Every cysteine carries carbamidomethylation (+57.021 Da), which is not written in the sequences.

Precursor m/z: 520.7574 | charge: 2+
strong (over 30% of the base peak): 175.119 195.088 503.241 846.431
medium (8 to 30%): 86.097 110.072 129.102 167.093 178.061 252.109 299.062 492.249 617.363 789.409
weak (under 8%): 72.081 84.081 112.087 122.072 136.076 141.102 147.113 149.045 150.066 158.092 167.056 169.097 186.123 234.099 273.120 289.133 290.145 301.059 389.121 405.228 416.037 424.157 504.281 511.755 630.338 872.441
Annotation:
- 175.119: y1
- 290.145: y2
- 504.281: y4
- 617.363: y5
- 789.409: y7
- 846.431: y8
- 492.249: y9²⁺
- 195.088: b2
- 252.109: b3
- 424.157: b5
- 158.092: y1-NH3
- 273.120: y2-NH3
- 234.099: b3-H2O
- 167.093: a2
- 511.755: parent-H2O²⁺
- 86.097: L/I immonium
- 110.072: H immonium
- 112.087: R-NH3 immonium
ID: GHGGDITLDR
P(correct): 99%
Formula: C42H69N15O16
Monoisotopic mass: 1039.5047 Da
Explained intensity: 60%
Backbone bonds with an ion: 7 of 9
Measured neutral mass: 1039.500 Da

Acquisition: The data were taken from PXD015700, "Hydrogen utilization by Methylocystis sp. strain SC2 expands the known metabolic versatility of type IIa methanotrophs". The sample comes from Methylocystis hydrogenophila. Sample conditions: strain: SC2; material: cells. For digestion, trypsin was used. Recorded on Q Exactive.